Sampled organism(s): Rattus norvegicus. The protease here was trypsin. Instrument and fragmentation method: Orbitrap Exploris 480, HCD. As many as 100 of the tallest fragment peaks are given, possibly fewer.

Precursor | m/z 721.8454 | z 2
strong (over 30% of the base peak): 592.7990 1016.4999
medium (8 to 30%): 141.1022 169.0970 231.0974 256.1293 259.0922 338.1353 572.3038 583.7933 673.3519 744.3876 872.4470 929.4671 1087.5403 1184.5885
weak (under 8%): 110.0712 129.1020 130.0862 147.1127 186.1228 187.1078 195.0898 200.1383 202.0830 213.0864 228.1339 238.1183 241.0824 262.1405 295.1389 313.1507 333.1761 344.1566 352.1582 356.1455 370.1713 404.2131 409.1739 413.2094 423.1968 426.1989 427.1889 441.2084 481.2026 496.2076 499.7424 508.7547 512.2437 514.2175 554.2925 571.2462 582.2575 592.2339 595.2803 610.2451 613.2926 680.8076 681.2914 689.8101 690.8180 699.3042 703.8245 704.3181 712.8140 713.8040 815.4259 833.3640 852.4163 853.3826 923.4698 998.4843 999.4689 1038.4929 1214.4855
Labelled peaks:
147.1127,y1
262.1405,y2
333.1761,y3
404.2131,y4
572.3038,y6
673.3519,y7
744.3876,y8
815.4259,y9
872.4470,y10
929.4671,y11
1016.4999,y12
508.7547,y12++
1087.5403,y13
1184.5885,y14
592.7990,y14++
259.0922,b2
356.1455,b3
514.2175,b5
129.1020,y1-H2O
130.0862,y1-NH3
554.2925,y6-H2O
998.4843,y12-H2O
999.4689,y12-NH3
583.7933,y14-H2O++
241.0824,b2-H2O
338.1353,b3-H2O
409.1739,b4-H2O
496.2076,b5-H2O
610.2451,b7-H2O
231.0974,a2
141.1022,internal PA-CO
169.0970,internal PA
202.0830,internal SGG
238.1183,internal PAS-H2O
256.1293,internal PAS
313.1507,internal PASG
370.1713,internal PASGG
426.1989,internal PAAAD
441.2084,internal PASGGA
Proposed peptides:
1. EEPASGGAATPAAADK, 99%
Mods: none
Chemical formula: C59H95N17O25
Monoisotopic mass: 1441.6685 Da
Precursor error: +5.4 ppm
Backbone bonds with an ion: 13 of 15
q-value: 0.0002
Protein's organism: Rattus norvegicus